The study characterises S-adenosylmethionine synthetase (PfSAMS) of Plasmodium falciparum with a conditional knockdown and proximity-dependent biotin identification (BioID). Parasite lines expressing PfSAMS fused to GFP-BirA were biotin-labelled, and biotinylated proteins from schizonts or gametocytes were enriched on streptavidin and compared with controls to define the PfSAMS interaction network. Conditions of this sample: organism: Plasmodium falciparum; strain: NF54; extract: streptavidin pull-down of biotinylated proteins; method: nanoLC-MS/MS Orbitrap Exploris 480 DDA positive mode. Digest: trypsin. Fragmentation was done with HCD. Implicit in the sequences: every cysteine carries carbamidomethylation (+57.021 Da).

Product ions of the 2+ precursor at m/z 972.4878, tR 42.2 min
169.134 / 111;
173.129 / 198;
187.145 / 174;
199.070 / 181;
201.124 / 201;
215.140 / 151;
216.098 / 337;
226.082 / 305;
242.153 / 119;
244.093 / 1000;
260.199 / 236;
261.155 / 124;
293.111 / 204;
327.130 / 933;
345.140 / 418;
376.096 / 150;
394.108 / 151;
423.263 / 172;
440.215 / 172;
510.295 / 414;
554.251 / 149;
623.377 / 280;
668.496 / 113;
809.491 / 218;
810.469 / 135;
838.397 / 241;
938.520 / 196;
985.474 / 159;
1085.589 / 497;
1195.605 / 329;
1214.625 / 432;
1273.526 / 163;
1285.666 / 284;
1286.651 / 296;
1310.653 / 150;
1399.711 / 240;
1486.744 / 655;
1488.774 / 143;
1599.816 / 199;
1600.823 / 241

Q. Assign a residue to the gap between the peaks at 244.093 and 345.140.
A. The interval measures 101.047 and matches threonine (T), residue mass 101.048.

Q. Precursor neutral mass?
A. It comes to 1942.961 Da, via (m/z − 1.00728) × 2.

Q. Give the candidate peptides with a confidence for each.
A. NETLSNAEFESVLSYLK
Reliability: near certain
Lower-ranked matches: nothing close

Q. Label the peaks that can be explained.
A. int. LS-CO at 173.129, int. TL-CO at 187.145, int. LS at 201.124, int. TL at 215.140, a2 at 216.098, b2-H2O at 226.082, b2 at 244.093, y2 at 260.199, b3-H2O at 327.130, b3 at 345.140, y3 at 423.263, b4-H2O at 440.215, y4 at 510.295, y5 at 623.377, y8 at 938.520, y9 at 1085.589, y10 at 1214.625, y11 at 1285.666, y12 at 1399.711, y13 at 1486.744, y14 at 1599.816, y14 isotope at 1600.823

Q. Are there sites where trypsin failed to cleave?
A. No, none.